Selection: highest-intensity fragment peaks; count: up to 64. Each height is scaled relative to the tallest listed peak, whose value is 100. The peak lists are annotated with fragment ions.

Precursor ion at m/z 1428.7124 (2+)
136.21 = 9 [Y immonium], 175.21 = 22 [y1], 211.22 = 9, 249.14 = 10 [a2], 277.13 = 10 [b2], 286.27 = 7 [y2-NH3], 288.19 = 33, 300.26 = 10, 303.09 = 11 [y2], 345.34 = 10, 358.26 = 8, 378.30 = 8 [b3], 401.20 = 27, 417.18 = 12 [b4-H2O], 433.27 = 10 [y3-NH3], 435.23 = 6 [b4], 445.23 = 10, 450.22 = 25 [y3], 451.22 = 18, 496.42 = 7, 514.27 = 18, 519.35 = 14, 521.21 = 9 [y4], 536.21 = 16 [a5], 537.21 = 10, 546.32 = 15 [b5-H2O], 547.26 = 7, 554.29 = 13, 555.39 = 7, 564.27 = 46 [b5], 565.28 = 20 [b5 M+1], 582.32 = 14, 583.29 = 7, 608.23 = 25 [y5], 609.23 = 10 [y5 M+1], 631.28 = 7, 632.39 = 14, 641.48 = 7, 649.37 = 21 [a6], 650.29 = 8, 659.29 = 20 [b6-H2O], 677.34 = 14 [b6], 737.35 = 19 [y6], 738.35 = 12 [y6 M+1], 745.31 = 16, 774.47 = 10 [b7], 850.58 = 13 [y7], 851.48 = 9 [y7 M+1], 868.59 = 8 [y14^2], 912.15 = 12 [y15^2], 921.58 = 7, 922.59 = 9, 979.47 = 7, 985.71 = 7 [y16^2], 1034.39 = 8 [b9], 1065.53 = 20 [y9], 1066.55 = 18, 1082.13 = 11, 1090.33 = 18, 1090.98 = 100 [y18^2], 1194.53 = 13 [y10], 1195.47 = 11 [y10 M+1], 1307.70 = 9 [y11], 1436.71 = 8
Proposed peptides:
1. LYTGEIPLFSHYQIESQIESAFQR (confidence 0.99)
Formula: C131H194N32O40; Precursor mass error: -1.0 ppm; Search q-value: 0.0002; Order not fixed by the main ion series: L1-Y2, H11-Q13, S16-Q17

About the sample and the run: The sample: organism: Salmonella enterica serovar Typhimurium; material: cells; medium: M9CA medium with glucose. Cleavage enzyme: trypsin. The mass spectrometer was Orbitrap Fusion Lumos. Fragment m/z values are accurate only to about 0.5.